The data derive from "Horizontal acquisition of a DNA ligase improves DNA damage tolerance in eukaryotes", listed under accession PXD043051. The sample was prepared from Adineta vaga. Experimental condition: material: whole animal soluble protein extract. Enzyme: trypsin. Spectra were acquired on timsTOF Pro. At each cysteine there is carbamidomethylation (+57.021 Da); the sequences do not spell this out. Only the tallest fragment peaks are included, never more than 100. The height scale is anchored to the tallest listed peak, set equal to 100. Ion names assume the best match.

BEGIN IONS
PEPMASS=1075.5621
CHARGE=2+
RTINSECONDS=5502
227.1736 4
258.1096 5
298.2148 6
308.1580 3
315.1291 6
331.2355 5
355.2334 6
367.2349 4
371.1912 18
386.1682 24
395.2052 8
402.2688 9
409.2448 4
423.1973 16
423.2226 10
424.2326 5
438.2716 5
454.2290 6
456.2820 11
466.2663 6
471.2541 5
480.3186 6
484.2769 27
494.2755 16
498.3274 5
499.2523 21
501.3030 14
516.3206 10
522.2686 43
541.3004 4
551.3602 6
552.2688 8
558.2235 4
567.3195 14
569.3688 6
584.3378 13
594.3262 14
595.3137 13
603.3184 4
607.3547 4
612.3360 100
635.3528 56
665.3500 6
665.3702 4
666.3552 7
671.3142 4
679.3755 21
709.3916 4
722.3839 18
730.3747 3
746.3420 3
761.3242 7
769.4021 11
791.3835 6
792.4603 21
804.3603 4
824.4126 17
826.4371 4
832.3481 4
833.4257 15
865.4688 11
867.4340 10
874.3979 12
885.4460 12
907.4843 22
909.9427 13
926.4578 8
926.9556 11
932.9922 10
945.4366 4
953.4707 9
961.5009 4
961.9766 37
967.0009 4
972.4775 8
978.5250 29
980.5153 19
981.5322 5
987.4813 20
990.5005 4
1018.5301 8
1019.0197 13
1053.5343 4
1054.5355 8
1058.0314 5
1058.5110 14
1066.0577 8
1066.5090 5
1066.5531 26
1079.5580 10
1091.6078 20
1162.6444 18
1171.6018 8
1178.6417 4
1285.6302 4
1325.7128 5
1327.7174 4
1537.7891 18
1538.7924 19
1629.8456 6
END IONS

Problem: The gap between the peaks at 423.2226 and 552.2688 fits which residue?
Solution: They sit 129.0462 apart, and that matches glutamate (E) (residue mass 129.0426).

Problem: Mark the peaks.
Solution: y3 (423.2226), y4 (552.2688), y5 (665.3500), y7 (865.4688), y9 (1079.5580), y10 (1178.6417), y16^2 (932.9922), y17^2 (990.5005), b4 (423.1973), b5 (522.2686), b6 (635.3528), b7 (722.3839), b8 (885.4460), b9 (972.4775), b12 (1285.6302), b8-H2O (867.4340), b10-H2O (1053.5343), a4 (395.2052), a5 (494.2755), a6 (607.3547), precursor-H2O^2 (1066.5531)

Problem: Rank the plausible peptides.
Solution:
- GLDHVISYSVVDSLLEFEK	99%
Looks chimeric with: ILAGEQPDYALADLYNAIAK, charge 2, m/z 1075.06; its peaks: b2 (227.1736), b3 (298.2148), y3 (331.2355), b4 (355.2334), y4 (402.2688), b5 (484.2769), b6 (612.3360), y6 (679.3755), b7 (709.3916), y7 (792.4603), b8 (824.4126), y8 (907.4843), y9 (978.5250), b9 (987.4813), b10 (1058.5110), y10 (1091.6078), y11 (1162.6444), b11 (1171.6018), y12 (1325.7128), y14 (1537.7891)